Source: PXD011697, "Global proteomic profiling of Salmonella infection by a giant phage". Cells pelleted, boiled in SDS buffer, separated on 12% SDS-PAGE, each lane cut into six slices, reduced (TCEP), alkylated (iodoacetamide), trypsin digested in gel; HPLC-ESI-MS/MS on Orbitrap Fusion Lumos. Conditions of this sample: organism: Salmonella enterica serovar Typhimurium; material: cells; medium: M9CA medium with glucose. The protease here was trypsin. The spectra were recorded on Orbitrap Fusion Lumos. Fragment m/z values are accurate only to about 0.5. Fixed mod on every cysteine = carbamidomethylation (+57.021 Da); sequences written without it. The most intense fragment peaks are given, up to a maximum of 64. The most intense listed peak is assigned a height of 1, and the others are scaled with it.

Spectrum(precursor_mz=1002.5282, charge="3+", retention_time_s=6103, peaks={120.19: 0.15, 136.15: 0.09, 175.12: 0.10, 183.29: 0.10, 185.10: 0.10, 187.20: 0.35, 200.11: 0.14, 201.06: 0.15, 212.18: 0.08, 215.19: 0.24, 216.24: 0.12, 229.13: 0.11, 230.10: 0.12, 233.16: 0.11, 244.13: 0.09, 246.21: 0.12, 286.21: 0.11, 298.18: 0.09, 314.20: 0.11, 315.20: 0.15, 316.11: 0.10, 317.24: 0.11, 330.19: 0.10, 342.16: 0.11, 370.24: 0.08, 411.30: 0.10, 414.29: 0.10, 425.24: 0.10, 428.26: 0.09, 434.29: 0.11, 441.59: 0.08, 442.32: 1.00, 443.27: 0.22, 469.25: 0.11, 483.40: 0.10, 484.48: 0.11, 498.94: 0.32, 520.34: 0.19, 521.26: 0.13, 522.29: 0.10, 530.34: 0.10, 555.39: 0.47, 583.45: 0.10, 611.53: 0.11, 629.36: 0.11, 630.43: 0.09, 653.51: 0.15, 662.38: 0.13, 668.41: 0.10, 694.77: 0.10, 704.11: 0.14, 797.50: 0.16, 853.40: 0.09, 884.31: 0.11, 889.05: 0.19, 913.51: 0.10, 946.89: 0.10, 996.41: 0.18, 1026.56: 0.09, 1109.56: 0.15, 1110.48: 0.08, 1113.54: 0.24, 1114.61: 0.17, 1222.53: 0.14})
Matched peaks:
175.12	y1+
229.13	y2-NH3+
246.21	y2+
370.24	b7++ or a4+
434.29	b8++
442.32	y4+
443.27	y4+ 13C
469.25	b5+
498.94	b9++
555.39	y5+
662.38	b12++
668.41	y6+
797.50	y7+
913.51	y24+++
996.41	b9+
1026.56	y9+
1109.56	b10+
1110.48	b10+ 13C
1113.54	y10+
1114.61	y10+ 13C
Call: [+26.0157]-AGNEANRQELLTTLQNLSNDELLPVAR, 75%